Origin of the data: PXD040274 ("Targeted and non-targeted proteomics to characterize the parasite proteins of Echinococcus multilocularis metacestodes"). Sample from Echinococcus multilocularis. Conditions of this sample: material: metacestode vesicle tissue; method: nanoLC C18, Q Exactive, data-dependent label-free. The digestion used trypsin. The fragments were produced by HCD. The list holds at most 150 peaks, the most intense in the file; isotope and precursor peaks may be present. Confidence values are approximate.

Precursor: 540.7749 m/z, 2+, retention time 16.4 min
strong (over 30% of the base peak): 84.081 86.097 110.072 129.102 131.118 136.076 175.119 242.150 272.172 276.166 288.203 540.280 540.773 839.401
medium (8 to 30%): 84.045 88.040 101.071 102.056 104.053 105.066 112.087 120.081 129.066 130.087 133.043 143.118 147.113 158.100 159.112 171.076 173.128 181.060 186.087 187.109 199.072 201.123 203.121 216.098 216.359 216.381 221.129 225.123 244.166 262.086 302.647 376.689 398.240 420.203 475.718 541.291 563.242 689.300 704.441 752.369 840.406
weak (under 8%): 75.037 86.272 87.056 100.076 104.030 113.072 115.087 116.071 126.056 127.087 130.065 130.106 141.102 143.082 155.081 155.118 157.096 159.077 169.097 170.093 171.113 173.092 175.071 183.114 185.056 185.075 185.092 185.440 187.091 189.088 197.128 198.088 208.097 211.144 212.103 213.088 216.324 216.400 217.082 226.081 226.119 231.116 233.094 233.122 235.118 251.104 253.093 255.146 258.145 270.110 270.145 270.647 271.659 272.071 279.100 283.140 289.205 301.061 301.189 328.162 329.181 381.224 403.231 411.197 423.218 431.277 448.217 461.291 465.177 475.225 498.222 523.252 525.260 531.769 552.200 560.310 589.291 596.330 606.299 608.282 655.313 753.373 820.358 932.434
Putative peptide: LQSPDHDIR
Posterior probability: 0.99
Other possibilities: -
Mods: none | Error: -0.7 ppm | Matched intensity: 34% | Cleavages seen: 7 of 8 | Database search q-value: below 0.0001 | Source protein: Importin 5 (EmuJ_000063800, A0A087VXA0) | Observed mass: 1079.535 Da | Residues the ladder does not order: L1-Q2
Peak annotations:
y1	175.119
y2	288.203
y3	403.231
y4++	270.647
y5	655.313
y5++	328.162
y6	752.369
y6++	376.689
y7	839.401
y7++	420.203
b2	242.150
b3	329.181
y7-H2O++	411.197
y8-H2O++	475.225
y8-NH3++	475.718
b2-NH3	225.123
b5-H2O	523.252
a3	301.189
p-H2O++	531.769
p++	540.773
Q-NH3 immonium	84.045
L/I immonium	86.097
D immonium	88.040
Q immonium	101.071
H immonium	110.072
R-NH3 immonium	112.087
y2 13C	289.205
y6 13C	753.373
y7 13C	840.406